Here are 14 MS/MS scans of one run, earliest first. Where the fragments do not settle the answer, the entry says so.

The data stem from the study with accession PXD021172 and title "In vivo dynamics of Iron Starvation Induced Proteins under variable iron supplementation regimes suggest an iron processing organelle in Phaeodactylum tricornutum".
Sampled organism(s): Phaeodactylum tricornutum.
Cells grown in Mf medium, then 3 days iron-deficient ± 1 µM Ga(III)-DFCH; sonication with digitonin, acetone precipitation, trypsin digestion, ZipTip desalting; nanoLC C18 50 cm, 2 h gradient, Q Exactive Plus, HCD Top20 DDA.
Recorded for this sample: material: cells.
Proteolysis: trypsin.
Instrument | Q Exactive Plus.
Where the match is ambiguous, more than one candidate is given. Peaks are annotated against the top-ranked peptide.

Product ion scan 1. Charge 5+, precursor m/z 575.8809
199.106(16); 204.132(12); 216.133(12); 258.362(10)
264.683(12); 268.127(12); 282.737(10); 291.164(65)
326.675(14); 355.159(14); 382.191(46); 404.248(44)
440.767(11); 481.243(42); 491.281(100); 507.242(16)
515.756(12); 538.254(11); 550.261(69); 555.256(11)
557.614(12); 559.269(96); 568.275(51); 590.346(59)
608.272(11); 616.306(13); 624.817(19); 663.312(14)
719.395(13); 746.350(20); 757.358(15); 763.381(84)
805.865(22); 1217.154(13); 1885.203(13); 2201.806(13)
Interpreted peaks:
291.164  y3 +GSK
404.248  y4 +L
491.281  y5 +S
590.346  y6 +V
719.395  y7 +E
663.312  y12++
757.358  y14++ +TS
550.261  y26^5
763.381  b7
382.191  b7++
481.243  b9++ +PT
568.275  b11++ +SS
624.817  b12++ +I
216.133  y2-H2O
805.865  y15-NH3++
746.350  b7-NH3
515.756  b10-H2O++
559.269  b11-H2O++
616.306  b12-NH3++
199.106  internal PT
Best hit: KPQSHGQPTSSINTSSKM[+15.9949]DEEVSLGSK
Reliability: good
Formula: C117H195N35O47S
Intensity explained: 81%
Source protein: Uncharacterized protein (PTTT1_LOCUS30580, A0A8J9X5B4)

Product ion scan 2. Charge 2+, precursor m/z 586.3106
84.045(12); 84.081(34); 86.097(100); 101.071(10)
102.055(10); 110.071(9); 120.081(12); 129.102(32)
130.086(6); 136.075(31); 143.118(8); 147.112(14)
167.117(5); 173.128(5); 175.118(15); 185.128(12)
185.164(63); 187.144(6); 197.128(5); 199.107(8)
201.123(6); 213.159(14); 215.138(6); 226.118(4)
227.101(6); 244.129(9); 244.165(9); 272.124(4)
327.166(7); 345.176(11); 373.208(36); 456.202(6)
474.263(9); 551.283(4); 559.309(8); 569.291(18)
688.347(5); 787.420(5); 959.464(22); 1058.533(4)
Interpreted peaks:
147.112  y1 +K
373.208  y3 +PE
688.347  y6 +DVT
787.420  y7 +V
959.464  y9 +GD
1058.533  y10 +V
213.159  b2 +LV
129.102  y1-H2O
130.086  y1-NH3
185.164  a2
173.128  internal VT-CO
199.107  internal TP
201.123  internal VT
227.101  internal PE
272.124  internal VGD
84.045  E-H2O immonium
84.081  K-NH3 immonium
86.097  L/I immonium
102.055  E immonium
Best hit: LVGDVDVTPEK
Reliability: good
Formula: C51H86N12O19
Intensity explained: 65%
Source protein: Uncharacterized protein (PTTT1_LOCUS15101, A0A8J9S423)

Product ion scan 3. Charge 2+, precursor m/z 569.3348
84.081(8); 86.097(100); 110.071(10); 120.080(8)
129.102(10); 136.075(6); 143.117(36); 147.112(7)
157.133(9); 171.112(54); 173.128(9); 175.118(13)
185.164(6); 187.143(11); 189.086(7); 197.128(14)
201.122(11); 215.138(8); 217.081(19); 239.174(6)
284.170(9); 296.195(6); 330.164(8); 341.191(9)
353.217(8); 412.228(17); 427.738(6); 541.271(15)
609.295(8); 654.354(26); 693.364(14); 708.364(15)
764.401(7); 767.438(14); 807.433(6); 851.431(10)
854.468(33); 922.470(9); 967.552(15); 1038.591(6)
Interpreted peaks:
147.112  y1 +K
284.170  y2 +H
341.191  y3 +G
412.228  y4 +A
541.271  y5 +E
654.354  y6 +L
767.438  y7 +L
854.468  y8 +S
427.738  y8++
967.552  y9 +L
1038.591  y10 +A
171.112  b2 +VA
129.102  y1-H2O
353.217  b4-H2O
143.117  a2
173.128  internal LS-CO
201.122  internal LS
84.081  K-NH3 immonium
86.097  L/I immonium
110.071  H immonium
Best hit: VALSLLEAGHK
Reliability: firm
Formula: C51H88N14O15
Intensity explained: 68%
Source protein: NAD(P)-binding domain-containing protein (PTTT1_LOCUS31397, A0A8J9SAC1)

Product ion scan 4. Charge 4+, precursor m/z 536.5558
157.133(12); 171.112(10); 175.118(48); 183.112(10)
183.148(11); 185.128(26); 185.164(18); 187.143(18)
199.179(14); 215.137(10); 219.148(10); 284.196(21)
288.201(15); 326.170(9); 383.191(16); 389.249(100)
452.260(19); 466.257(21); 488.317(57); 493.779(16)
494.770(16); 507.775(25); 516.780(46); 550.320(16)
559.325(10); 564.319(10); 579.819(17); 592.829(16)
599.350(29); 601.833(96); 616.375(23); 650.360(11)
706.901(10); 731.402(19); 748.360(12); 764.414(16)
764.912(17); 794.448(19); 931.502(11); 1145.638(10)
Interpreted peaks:
175.118  y1 +R
288.201  y2 +I
389.249  y3 +T
488.317  y4 +V
616.375  y5 +Q
731.402  y6 +D
794.448  b7
931.502  b8 +H
466.257  b8++
516.780  b9++ +T
1145.638  b10 +I
601.833  b11++ +G
650.360  b12++ +P
706.901  b13++ +L
764.414  b14++ +D
599.350  y5-NH3
507.775  b9-H2O++
564.319  b10-H2O++
592.829  b11-H2O++
185.164  a2
171.112  internal IG
187.143  internal TI-CO
215.137  internal TI
326.170  internal PLD
383.191  internal GPLD
764.912  b14++ iso1
Best hit: IVERPQAHTIGPLDQVTIR
Reliability: firm
Formula: C94H159N29O28
Intensity explained: 76%
Source protein: Coatomer subunit beta (COPbeta, B7FZV8)

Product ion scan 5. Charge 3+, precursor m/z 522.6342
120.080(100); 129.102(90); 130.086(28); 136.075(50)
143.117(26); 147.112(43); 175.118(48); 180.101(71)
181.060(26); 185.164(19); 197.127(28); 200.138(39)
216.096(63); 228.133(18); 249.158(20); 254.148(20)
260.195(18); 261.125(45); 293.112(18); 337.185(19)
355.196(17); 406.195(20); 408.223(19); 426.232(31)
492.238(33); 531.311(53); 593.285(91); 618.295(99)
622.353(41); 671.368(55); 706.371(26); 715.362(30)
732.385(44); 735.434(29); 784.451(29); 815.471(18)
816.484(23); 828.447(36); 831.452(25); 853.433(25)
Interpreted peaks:
147.112  y1 +K
531.311  y5
732.385  y7 +SN
831.452  y8 +V
426.232  b5
622.353  b7 +PV
735.434  b8 +I
129.102  y1-H2O
130.086  y1-NH3
715.362  y7-NH3
408.223  b5-H2O
254.148  internal PGV
355.196  internal PGVT
Best hit: APGVTPVIVSNPTVSK
Reliability: good
Formula: C70H120N18O22
Intensity explained: 31%
Source protein: Gfo/Idh/MocA-like oxidoreductase N-terminal domain-containing protein (PTTT1_LOCUS8207, A0A8J9SPY9)

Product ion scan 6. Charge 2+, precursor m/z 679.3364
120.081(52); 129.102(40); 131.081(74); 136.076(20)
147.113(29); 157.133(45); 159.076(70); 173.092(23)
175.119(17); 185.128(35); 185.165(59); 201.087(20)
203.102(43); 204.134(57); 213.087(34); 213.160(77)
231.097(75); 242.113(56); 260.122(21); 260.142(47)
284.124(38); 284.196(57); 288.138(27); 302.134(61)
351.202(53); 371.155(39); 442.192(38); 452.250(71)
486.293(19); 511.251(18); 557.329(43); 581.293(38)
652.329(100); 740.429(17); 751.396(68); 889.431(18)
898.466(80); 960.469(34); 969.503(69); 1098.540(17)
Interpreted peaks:
147.113  y1 +K
204.134  y2 +G
351.202  y3 +F
452.250  y4 +T
581.293  y5 +E
652.329  y6 +A
751.396  y7 +V
898.466  y8 +F
969.503  y9 +A
1098.540  y10 +E
159.076  b2 +SA
260.122  b3 +T
129.102  y1-H2O
242.113  b3-H2O
371.155  b4-H2O
442.192  b5-H2O
131.081  a2
173.092  internal AT
201.087  internal EA
203.102  internal TE-CO
213.087  internal TE-H2O
231.097  internal TE
284.124  internal ATE-H2O
302.134  internal ATE
120.081  F immonium
Best hit: SATEAFVAETFGK
Reliability: firm
Formula: C61H92N14O21
Intensity explained: 70%
Source protein: Tubulin--tyrosine ligase (PHATRDRAFT_43081, B7FQK0)

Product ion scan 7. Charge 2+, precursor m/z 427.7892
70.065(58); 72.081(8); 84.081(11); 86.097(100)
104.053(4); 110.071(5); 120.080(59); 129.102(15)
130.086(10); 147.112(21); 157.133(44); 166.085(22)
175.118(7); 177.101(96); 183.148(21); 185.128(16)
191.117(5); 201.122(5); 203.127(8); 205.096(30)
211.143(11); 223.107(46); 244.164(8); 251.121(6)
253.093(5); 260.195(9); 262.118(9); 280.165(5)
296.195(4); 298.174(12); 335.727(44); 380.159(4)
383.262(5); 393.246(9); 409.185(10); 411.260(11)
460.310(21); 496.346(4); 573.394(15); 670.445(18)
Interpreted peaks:
147.112  y1 +K
260.195  y2 +L
460.310  y4 +SL
573.394  y5 +L
670.445  y6 +P
335.727  y6++
185.128  b2 +LA
129.102  y1-H2O
130.086  y1-NH3
157.133  a2
183.148  internal PL-CO
201.122  internal LS
211.143  internal PL
280.165  internal PLS-H2O
298.174  internal PLS
411.260  internal PLSL
70.065  P immonium
84.081  K-NH3 immonium
86.097  L/I immonium
Best hit: LAPLSLLK
Reliability: firm
Formula: C41H75N9O10
Intensity explained: 56%
Source protein: COP9 signalosome complex subunit 8 (PTTT1_LOCUS30786, A0A8J9S803)

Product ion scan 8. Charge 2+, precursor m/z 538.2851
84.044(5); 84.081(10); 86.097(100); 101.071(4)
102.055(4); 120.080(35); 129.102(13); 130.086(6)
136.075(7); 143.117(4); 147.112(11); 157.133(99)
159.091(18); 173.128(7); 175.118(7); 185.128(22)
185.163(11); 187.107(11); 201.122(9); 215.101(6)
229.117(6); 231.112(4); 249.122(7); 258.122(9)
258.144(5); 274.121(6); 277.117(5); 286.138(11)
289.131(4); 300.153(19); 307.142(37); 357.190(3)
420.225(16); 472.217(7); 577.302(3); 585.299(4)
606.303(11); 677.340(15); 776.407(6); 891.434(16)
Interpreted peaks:
147.112  y1 +K
307.142  y2 +C[+57.0215]
420.225  y3 +L
606.303  y4 +W
677.340  y5 +A
776.407  y6 +V
891.434  y7 +D
185.128  b2 +AI
300.153  b3 +D
129.102  y1-H2O
130.086  y1-NH3
289.131  y2-H2O
157.133  a2
187.107  internal DV-CO
201.122  internal ID-CO
215.101  internal DV
229.117  internal ID
258.122  internal AW
274.121  internal LC[+57.0215]
286.138  internal DVA
357.190  internal VAW
472.217  internal DVAW
84.081  K-NH3 immonium
86.097  L/I immonium
159.091  W immonium
Best hit: AIDVAWLC[+57.0215]K
Reliability: firm
Formula: C49H78N12O13S
Intensity explained: 81%
Source protein: MI domain-containing protein (PHATRDRAFT_47943, B7G5G1)

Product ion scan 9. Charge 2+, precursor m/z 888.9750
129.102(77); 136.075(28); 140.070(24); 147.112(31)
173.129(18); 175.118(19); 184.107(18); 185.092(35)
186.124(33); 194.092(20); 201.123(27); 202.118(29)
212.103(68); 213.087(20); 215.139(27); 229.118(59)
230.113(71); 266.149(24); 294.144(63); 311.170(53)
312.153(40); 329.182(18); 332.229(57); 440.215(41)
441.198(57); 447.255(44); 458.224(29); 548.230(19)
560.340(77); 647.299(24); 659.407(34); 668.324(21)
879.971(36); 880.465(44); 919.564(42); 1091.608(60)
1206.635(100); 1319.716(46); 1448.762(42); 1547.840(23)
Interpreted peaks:
147.112  y1 +K
332.229  y3 +GK
447.255  y4 +D
560.340  y5 +L
659.407  y6 +V
919.564  y8 +FL
1091.608  y10 +GD
1206.635  y11 +D
1319.716  y12 +I
1448.762  y13 +E
1547.840  y14 +V
230.113  b2 +QT
329.182  b3 +V
458.224  b4 +E
129.102  y1-H2O
212.103  b2-H2O
213.087  b2-NH3
311.170  b3-H2O
312.153  b3-NH3
440.215  b4-H2O
441.198  b4-NH3
668.324  b6-H2O
202.118  a2
879.971  parent-H2O++
880.465  parent-NH3++
173.129  internal TV-CO
186.124  internal GK
201.123  internal TV
229.118  internal VE
Best hit: QTVEIDGDFLVLDGKK
Reliability: firm
Formula: C79H129N19O27
Intensity explained: 81%
Source protein: Glyceraldehyde-3-phosphate dehydrogenase (GapC1, Q9M7R4)

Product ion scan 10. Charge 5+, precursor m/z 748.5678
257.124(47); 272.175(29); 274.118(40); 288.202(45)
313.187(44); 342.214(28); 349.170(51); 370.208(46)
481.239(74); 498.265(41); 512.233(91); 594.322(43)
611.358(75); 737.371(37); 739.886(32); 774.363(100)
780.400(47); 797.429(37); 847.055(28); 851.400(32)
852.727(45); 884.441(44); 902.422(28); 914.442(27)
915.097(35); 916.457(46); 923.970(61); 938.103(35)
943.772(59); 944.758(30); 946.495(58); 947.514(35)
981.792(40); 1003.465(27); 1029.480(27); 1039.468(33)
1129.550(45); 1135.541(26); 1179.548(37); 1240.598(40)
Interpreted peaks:
349.170  y3 +DSK
512.233  y4 +Y
774.363  y6 +YV
902.422  y7 +Q
1003.465  y8 +T
916.457  y16++
1135.541  y20++
852.727  y23+++ +AQS
943.772  y25+++ +SW
313.187  b3 +LQA
498.265  b5 +AN
611.358  b6 +I
797.429  b7 +W
481.239  b5-NH3
594.322  b6-NH3
780.400  b7-NH3
257.124  internal AAN
274.118  internal SW
370.208  internal AANI
Best hit: LQAANIWLSWAQSGEHDHRPGAPVNTQYVYDSK
Reliability: good
Formula: C167H244N48O51
Intensity explained: 55%
Source protein: Uncharacterized protein (PTTT1_LOCUS49357, A0A8J9XCC0)

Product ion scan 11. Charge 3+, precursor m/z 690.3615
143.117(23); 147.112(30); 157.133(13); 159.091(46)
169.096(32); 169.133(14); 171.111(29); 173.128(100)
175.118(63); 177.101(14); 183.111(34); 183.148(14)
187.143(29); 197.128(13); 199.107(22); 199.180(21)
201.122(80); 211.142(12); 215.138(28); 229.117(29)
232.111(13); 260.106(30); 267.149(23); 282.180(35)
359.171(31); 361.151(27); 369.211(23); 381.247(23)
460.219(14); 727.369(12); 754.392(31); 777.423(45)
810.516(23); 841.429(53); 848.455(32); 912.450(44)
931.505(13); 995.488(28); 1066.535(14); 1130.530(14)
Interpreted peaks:
175.118  y1 +R
754.392  y6
841.429  y7 +S
912.450  y8 +A
1130.530  y10 +AM[+15.9949]
201.122  b2 +TV
361.151  b3 +C[+57.0215]
460.219  b4 +V
727.369  b7 +VPA
777.423  y7-CH4SO
848.455  y8-CH4SO
995.488  y9-CH4SO
1066.535  y10-CH4SO
183.111  b2-H2O
173.128  a2
143.117  internal VA-CO
169.096  internal PA
169.133  internal VP-CO
171.111  internal VA
197.128  internal VP
232.111  internal VC[+57.0215]-CO
260.106  internal VC[+57.0215]
282.180  internal PAI
359.171  internal VC[+57.0215]V
381.247  internal VPAI
Best hit: TVC[+57.0215]VVPAIVAM[+15.9949]ASGIM[+15.9949]VYR
Reliability: firm
Formula: C90H153N23O26S3
Intensity explained: 71%
Source protein: Nitrate/nitrite transporter (PTTT1_LOCUS48196, A0A8J9X9F9)

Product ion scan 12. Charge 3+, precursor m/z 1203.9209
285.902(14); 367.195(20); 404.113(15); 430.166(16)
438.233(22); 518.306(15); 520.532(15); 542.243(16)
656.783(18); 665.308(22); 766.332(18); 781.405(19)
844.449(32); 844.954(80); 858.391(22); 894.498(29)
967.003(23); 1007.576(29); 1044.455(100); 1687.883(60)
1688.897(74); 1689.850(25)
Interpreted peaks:
367.195  y3 +YGK
438.233  y4 +A
781.405  y7 +ELT
1007.576  y9 +II
1687.883  y16
844.449  y16++
858.391  b9
1044.455  b11 +AD
1688.897  y16 iso1
Best hit: TQGDGKGDVADPETGYSPFPGNANNLIIELTAYGK
Reliability: tentative

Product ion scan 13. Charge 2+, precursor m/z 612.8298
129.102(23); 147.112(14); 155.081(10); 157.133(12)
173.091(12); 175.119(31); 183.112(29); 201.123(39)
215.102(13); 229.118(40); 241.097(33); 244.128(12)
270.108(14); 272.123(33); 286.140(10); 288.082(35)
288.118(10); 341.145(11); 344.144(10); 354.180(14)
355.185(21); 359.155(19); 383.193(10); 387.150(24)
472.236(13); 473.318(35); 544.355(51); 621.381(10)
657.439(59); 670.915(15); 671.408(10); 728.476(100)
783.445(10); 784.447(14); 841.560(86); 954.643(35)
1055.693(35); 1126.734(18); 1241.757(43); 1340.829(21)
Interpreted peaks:
147.112  y1 +K
129.102  y1-H2O
173.091  a2
Best hit: EAEIIDFFLK
Reliability: tentative

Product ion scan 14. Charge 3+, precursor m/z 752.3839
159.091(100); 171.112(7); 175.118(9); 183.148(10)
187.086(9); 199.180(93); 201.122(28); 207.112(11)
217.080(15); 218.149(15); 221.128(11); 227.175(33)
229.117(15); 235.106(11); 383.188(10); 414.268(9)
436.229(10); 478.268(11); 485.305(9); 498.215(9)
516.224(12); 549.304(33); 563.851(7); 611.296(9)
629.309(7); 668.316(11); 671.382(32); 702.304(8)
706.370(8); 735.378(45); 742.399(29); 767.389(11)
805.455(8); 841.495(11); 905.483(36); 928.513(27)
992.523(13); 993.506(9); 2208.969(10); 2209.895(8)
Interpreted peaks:
218.149  y2 +AK
478.268  y4 +M[+15.9949]L
549.304  y5 +A
735.378  y6 +W
905.483  y8 +GL
992.523  y9 +S
227.175  b2 +LI
629.309  b6
742.399  b7 +L
201.122  y2-NH3
414.268  y4-CH4SO
485.305  y5-CH4SO
671.382  y6-CH4SO
841.495  y8-CH4SO
611.296  b6-H2O
199.180  a2
171.112  internal GL
207.112  internal FS-CO
217.080  internal SE
235.106  internal FS
159.091  W immonium
Best hit: LISEEGLWSTFSGLWAM[+15.9949]LAK
Reliability: good
Formula: C105H159N23O30S
Intensity explained: 73%
Source protein: Mitochondrial carrier (PTTT1_LOCUS14975, A0A8J9T2U3)